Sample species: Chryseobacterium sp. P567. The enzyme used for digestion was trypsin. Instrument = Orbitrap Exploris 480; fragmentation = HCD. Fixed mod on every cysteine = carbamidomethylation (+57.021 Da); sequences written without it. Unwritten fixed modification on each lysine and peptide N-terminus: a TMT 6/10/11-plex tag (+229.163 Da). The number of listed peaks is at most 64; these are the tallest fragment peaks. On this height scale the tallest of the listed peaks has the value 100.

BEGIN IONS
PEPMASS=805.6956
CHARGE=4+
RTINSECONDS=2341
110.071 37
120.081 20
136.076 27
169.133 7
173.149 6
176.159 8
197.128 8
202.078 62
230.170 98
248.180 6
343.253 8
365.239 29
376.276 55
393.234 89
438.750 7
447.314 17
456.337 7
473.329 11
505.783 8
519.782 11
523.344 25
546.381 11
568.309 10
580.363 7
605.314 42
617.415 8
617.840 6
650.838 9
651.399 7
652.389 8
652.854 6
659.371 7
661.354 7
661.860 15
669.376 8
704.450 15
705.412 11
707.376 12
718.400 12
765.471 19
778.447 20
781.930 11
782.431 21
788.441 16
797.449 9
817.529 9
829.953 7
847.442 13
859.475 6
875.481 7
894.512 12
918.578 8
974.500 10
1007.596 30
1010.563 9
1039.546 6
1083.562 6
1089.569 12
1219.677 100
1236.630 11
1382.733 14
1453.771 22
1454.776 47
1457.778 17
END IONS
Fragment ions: Imm-H (110.071), Imm-F (120.081), Imm-Y (136.076), intact tag (230.170), y1 (376.276), y2 (447.314), b6++ (519.782), y3 (546.381), b7++ (568.309), y4 (617.415), b8++ (617.840), b9-NH3++ (652.854), b9++ (661.354), y5 (704.450), b11++ (781.930), y20+++ (782.431), y6 (817.529), b5 (875.481), y7 (918.578), b15-NH3++ (974.500)
Sequence: RDFLNYPVSLQPSFAAEHTLSAVAK - firm, 99%
Mods: only the fixed ones; Precursor error: +1.2 ppm; Explained intensity: 33%; Cleavages seen: 13 of 24; Source protein: TonB-dependent receptor (EU348_19055, A0A411DS12); Position in protein: 596-620; Measured neutral mass: 3218.753 Da; Order not shown by the fragments: R1-N5, L10-Q11, P12-H18